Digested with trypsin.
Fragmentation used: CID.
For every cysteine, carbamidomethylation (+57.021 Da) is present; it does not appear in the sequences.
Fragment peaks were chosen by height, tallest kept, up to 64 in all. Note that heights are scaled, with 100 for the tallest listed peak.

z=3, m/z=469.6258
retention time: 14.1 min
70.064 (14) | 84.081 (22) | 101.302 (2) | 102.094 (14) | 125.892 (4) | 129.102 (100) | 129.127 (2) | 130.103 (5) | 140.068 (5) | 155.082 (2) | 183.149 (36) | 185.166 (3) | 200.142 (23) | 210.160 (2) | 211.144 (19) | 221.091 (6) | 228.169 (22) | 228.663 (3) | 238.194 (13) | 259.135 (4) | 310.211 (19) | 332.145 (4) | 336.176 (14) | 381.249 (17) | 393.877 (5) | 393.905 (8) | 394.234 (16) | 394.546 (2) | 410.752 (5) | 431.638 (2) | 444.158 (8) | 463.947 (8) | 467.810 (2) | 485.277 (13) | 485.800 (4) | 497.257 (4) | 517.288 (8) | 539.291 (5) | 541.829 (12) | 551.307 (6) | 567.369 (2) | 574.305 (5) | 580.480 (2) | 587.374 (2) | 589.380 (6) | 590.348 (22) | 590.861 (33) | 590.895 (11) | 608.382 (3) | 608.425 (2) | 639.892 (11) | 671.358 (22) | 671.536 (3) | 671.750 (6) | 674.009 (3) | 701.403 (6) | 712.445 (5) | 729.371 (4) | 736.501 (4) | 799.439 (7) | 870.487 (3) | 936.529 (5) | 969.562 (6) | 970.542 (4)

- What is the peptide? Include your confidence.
  KVPIVAKPGLCPK
How sure: 99%
Alternatives: nothing close

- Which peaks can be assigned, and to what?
  517.29 (y4) | 574.31 (y5) | 671.36 (y6) | 336.18 (y6++) | 799.44 (y7) | 870.49 (y8) | 969.56 (y9) | 485.28 (y9++) | 541.83 (y10++) | 590.35 (y11++) | 393.91 (y11+++) | 639.89 (y12++) | 228.17 (b2) | 608.43 (b6) | 736.50 (b7) | 129.10 (y1-H2O) | 210.16 (b2-H2O) | 211.14 (b2-NH3) | 463.95 (p-NH3+++) | 310.21 (int. VPI) | 381.25 (int. PIVA) | 70.06 (P immonium) | 84.08 (K-NH3 immonium)